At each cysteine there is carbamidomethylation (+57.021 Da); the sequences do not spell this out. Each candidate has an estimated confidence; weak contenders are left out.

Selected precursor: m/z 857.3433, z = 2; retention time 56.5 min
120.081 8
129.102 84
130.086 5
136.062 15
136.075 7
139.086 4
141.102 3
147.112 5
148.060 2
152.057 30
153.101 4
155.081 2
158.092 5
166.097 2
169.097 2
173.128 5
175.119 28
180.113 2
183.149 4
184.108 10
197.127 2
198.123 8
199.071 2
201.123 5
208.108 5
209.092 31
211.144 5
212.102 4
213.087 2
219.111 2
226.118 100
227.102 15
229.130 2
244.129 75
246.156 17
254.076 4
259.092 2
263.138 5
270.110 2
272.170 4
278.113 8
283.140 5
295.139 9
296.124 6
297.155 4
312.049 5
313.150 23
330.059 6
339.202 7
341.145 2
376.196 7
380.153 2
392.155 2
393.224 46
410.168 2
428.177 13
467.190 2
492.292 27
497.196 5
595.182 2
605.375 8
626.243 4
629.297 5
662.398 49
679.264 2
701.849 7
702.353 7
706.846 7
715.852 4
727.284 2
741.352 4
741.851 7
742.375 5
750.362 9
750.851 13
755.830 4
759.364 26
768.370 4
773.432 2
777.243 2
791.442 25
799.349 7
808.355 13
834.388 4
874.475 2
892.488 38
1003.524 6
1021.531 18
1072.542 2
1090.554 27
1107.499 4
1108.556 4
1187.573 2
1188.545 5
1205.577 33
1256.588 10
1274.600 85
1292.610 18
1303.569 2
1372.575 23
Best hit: DKS(ph)DS(ph)ETEGLVFAR
Estimated confidence: high, 99%
Mods: phosphorylation on S3 and phosphorylation on S5; Chemical formula: C65H106N18O32P2; Precursor mass error: +1.4 ppm; Precursor neutral mass: 1712.672 Da
Peaks accounted for: 175.119 is y1 +R | 246.156 is y2 +A | 393.224 is y3 +F | 492.292 is y4 +V | 605.375 is y5 +L | 662.398 is y6 +G | 791.442 is y7 +E | 892.488 is y8 +T | 1021.531 is y9 +E | 244.129 is b2 +DK | 158.092 is y1-NH3 | 229.130 is y2-NH3 | 376.196 is y3-NH3 | 773.432 is y7-H2O | 874.475 is y8-H2O | 1003.524 is y9-H2O | 1090.554 is y10-H3PO4 | 1205.577 is y11-H3PO4 | 1372.575 is y12-H3PO4 | 226.118 is b2-H2O | 227.102 is b2-NH3 | 313.150 is b3-H3PO4 | 428.177 is b4-H3PO4 | 808.355 is p-H3PO4^2+ | 219.111 is int. FA | 120.081 is immonium F

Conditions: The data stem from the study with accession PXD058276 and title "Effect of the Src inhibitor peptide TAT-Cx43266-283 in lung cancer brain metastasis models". The sample originates from Mus musculus. Conditions of this sample: extract: phosphopeptides (titanium dioxide enrichment). Proteins were digested with trypsin. Run on Q Exactive.